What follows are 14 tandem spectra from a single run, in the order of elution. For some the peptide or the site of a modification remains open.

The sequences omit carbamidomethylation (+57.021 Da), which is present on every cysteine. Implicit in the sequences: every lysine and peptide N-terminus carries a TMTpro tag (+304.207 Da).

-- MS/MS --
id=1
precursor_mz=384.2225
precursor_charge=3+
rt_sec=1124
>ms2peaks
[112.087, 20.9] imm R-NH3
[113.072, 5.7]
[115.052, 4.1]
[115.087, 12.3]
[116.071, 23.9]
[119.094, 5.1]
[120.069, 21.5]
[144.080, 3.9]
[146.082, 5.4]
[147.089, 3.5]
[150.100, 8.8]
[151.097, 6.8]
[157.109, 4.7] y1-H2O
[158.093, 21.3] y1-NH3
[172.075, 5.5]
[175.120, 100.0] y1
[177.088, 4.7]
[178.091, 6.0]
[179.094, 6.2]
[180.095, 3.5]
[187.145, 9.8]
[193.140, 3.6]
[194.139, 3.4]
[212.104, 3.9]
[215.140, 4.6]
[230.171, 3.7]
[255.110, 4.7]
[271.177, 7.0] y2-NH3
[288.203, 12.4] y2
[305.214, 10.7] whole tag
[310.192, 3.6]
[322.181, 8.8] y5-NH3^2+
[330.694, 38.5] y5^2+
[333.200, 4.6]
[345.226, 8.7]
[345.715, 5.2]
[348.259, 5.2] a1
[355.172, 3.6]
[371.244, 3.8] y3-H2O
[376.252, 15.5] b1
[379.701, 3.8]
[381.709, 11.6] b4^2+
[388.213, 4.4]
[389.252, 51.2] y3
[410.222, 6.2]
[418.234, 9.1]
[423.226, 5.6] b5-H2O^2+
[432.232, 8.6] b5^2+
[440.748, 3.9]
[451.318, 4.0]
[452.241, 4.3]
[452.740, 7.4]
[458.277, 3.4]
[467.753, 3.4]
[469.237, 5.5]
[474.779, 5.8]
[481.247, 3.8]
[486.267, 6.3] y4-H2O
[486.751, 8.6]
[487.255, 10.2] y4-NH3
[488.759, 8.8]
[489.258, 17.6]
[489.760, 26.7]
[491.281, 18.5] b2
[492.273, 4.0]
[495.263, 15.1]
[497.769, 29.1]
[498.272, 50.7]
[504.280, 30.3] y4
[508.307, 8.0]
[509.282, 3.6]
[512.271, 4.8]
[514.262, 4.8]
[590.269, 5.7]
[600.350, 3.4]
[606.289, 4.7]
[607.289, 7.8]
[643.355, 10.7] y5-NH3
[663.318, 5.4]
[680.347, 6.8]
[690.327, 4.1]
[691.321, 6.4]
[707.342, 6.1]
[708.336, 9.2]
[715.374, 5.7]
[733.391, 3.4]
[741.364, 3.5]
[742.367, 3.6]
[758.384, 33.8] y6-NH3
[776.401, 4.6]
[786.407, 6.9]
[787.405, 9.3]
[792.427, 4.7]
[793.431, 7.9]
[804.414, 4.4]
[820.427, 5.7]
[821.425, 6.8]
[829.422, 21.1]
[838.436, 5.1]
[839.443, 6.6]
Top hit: ADRDTIR (near certain)
Protein: Neuronal pentraxin receptor (Nptxr, Q99J85)
Residues: 141-147
Organism: Mus musculus
Precursor neutral mass: 1149.646 Da
Residues whose order the peaks leave open: none

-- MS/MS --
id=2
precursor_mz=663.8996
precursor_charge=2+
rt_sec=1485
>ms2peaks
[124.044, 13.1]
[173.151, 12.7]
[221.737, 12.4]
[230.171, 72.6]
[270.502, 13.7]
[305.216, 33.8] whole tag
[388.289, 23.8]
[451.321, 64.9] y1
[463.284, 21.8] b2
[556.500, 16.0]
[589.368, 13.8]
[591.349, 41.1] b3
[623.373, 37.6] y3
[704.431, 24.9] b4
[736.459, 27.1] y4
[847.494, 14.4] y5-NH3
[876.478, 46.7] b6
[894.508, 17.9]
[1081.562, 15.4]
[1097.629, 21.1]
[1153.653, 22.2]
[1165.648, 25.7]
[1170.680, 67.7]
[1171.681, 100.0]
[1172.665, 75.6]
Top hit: GTQLGDK (toss-up)
Precursor neutral mass: 1325.785 Da

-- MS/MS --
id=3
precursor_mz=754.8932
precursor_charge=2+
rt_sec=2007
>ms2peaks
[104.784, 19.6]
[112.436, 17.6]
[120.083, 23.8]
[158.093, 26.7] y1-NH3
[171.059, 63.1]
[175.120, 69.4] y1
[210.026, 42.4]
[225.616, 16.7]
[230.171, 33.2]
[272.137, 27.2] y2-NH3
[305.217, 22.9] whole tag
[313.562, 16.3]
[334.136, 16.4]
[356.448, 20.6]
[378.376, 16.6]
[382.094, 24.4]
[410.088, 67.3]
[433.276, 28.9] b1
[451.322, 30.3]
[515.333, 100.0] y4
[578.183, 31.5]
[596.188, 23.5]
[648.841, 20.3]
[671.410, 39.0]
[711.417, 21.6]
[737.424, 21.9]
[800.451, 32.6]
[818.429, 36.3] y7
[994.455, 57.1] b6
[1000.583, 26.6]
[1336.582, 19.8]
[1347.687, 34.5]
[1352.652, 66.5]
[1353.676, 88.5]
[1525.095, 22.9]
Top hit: QEEGMDLINR (likely)
Precursor neutral mass: 1507.772 Da

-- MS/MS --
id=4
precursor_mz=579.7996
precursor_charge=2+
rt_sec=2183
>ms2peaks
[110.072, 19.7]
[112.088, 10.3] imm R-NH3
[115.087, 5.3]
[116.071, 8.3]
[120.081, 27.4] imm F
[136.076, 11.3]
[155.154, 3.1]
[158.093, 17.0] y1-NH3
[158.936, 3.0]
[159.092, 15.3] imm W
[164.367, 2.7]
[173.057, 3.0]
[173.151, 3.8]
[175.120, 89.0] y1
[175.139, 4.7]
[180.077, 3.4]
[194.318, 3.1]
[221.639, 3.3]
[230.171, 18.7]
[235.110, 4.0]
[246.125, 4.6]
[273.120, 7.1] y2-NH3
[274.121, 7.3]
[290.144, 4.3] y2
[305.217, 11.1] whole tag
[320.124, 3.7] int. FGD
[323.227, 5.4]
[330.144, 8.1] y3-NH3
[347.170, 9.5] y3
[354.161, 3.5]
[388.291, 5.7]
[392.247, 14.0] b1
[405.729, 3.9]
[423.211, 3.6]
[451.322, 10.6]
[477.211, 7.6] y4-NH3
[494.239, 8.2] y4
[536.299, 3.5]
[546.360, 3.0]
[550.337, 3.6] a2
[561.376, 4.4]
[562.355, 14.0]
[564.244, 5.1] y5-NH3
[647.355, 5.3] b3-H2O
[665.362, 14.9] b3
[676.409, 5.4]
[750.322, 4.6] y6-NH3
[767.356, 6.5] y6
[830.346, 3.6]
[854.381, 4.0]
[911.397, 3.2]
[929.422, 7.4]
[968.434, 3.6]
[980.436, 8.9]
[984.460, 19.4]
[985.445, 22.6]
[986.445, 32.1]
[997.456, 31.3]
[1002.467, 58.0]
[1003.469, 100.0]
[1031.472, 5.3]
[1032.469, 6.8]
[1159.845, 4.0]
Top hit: SWSFGDR (likely)
Precursor neutral mass: 1157.585 Da

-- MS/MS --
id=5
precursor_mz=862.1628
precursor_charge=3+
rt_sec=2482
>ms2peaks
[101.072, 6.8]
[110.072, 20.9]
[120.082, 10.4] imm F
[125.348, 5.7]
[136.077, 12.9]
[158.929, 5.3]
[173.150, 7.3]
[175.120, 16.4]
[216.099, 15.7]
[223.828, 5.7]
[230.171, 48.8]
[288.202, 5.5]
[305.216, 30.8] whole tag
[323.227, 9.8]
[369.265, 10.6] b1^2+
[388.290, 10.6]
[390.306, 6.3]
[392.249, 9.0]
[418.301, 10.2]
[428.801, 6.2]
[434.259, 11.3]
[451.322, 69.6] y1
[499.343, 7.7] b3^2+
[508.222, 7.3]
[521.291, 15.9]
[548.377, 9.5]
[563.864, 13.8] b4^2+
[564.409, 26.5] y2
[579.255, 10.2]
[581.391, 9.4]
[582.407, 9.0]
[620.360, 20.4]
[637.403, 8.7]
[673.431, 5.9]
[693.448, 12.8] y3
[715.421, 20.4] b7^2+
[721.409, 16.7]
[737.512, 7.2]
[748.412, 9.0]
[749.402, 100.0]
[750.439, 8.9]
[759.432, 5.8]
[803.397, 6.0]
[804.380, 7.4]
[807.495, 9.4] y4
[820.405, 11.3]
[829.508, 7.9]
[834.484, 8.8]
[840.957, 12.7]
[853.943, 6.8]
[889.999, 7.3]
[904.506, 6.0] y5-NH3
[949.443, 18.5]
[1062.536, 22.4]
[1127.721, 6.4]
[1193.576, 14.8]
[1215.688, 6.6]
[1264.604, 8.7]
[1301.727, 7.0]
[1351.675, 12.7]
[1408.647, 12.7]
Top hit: KFLESTDSFNNELK (very likely)
Protein: SWI/SNF-related matrix-associated actin-dependent regulator of chromatin subfamily E member 1 (Smarce1, O54941)
Residues: 258-271
Organism: Mus musculus
Precursor neutral mass: 2583.467 Da
Residues whose order the peaks leave open: F2-L3, S5-D7, S8-N10

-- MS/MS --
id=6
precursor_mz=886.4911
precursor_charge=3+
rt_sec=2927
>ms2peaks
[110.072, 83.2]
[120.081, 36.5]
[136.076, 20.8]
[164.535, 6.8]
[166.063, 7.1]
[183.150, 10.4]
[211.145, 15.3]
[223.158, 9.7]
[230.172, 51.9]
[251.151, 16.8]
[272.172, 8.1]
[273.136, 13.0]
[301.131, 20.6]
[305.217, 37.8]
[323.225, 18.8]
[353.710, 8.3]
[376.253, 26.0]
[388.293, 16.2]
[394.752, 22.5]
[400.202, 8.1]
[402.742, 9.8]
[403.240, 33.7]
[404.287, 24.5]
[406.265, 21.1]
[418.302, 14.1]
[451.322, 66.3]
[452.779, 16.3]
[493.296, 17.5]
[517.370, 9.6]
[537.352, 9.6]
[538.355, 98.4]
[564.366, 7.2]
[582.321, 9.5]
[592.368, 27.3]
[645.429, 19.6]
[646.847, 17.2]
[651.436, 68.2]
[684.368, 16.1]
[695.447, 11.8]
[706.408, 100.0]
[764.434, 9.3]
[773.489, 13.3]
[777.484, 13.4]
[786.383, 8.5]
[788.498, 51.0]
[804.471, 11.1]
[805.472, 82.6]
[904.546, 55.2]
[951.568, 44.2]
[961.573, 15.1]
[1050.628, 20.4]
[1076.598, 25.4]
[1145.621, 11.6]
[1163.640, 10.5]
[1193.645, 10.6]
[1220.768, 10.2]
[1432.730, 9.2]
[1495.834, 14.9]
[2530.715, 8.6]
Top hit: unidentified
Precursor neutral mass: 2656.451 Da
A peptide near this m/z would explain some peaks: TSVNVVGDSFGAGIVYHLSK, 3+, precursor 886.83. Ions: 451.322 y1; 493.296 b2; 538.355 y2; 651.436 y3; 706.408 b4; 788.498 y4; 805.472 b5; 904.546 b6; 1050.628 y6; 1076.598 b8

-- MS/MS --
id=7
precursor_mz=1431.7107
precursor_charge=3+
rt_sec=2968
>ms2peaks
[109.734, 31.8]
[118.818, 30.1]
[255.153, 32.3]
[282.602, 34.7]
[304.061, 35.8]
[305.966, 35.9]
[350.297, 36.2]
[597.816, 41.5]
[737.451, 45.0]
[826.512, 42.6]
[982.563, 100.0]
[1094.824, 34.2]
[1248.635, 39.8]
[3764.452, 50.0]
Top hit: no reliable match
Precursor neutral mass: 4292.110 Da

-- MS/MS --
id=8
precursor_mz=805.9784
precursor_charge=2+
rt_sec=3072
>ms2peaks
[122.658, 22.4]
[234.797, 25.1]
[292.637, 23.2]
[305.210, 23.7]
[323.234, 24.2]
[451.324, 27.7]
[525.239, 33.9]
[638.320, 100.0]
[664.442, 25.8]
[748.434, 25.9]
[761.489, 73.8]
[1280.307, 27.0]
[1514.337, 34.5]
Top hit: not identified
Precursor neutral mass: 1609.942 Da

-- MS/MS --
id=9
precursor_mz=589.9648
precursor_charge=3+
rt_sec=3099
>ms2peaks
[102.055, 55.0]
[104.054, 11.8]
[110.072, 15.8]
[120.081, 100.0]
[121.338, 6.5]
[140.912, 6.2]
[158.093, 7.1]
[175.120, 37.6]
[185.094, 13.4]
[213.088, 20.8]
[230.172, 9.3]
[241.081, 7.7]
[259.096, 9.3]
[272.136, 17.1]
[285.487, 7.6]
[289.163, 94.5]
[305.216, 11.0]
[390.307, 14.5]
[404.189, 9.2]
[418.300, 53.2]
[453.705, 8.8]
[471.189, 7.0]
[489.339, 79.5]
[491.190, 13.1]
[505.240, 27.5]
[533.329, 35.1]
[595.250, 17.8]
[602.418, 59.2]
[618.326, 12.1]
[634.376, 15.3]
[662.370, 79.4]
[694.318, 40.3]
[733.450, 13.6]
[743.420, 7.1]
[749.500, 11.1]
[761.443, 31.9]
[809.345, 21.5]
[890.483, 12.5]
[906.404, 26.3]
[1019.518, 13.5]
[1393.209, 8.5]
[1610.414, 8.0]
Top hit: unknown
Precursor neutral mass: 1766.873 Da

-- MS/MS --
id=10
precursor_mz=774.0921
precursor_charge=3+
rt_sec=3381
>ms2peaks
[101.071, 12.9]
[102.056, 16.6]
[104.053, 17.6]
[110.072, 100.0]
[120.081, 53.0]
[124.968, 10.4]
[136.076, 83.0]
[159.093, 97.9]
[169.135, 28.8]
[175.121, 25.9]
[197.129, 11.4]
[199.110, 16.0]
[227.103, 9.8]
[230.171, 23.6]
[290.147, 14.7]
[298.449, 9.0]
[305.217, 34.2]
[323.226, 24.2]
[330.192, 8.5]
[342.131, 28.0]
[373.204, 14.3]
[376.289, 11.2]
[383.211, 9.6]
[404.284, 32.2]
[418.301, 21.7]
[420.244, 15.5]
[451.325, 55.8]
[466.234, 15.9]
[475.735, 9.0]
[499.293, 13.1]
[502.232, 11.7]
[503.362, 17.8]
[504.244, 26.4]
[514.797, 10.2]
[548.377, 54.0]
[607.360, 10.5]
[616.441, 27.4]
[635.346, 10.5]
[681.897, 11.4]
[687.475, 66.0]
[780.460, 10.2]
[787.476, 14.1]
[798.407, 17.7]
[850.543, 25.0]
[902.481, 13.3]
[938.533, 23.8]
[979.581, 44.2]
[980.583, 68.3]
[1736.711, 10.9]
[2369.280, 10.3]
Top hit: no reliable match
Precursor neutral mass: 2319.254 Da

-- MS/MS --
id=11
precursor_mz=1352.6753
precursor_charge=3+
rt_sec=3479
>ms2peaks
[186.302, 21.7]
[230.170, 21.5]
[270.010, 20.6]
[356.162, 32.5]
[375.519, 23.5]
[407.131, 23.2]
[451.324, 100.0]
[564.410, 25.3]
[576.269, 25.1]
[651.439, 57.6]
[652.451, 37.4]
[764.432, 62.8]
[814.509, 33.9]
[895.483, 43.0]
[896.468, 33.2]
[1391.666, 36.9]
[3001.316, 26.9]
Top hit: no reliable match
Precursor neutral mass: 4055.004 Da

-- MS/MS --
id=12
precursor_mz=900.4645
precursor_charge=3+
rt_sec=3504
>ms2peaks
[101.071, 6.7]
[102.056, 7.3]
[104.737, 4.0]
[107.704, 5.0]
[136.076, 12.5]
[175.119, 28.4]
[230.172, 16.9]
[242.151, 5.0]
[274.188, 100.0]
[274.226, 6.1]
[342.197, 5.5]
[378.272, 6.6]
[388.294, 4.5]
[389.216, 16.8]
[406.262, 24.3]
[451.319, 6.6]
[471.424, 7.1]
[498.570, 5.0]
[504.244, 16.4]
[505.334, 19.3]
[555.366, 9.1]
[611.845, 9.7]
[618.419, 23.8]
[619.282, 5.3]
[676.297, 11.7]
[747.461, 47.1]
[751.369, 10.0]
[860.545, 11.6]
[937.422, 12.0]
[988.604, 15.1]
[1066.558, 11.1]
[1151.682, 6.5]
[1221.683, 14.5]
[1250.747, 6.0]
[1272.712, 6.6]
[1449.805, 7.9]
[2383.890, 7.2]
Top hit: not identified
Precursor neutral mass: 2698.372 Da
A peptide near this m/z would explain some peaks: TVLELQYVLDKLGDDDVR, 3+, precursor 900.51. Ions: 175.119 y1; 274.188 y2; 389.216 y3; 504.244 y4; 505.334 b2; 618.419 b3; 747.461 b4; 860.545 b5; 988.604 b6; 1221.683 y8

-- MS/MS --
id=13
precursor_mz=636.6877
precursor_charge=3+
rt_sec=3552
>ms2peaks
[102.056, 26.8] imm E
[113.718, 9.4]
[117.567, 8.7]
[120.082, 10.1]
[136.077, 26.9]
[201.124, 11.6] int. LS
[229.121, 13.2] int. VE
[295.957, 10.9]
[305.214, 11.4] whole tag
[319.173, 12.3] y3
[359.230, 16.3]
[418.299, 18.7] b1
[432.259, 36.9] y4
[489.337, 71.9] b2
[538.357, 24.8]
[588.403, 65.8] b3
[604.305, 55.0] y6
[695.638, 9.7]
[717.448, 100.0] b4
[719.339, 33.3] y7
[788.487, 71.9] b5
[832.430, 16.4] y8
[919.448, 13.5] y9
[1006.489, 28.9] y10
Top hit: LAVEALSSLDGDLSGR picked at isotope +1 (very likely)
Precursor neutral mass: 1907.041 Da (M+1 peak)
Residues whose order the peaks leave open: G11-D12, S14-R16

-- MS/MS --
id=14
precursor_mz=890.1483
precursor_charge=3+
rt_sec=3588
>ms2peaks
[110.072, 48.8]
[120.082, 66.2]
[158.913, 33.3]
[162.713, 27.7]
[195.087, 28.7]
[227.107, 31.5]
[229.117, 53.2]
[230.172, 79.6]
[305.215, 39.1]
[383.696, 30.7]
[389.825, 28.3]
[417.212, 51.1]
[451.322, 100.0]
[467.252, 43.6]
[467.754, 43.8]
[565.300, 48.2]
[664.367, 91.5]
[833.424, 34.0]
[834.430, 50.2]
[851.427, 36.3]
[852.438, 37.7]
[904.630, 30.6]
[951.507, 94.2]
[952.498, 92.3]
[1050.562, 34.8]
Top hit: no peptide assigned
Precursor neutral mass: 2667.423 Da

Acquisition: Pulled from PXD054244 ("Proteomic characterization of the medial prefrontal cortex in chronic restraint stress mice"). The biological source of the sample is Mus musculus. Conditions of this sample: material: medial prefrontal cortex. Protein cleavage by trypsin. MS instrument: Orbitrap Fusion Lumos.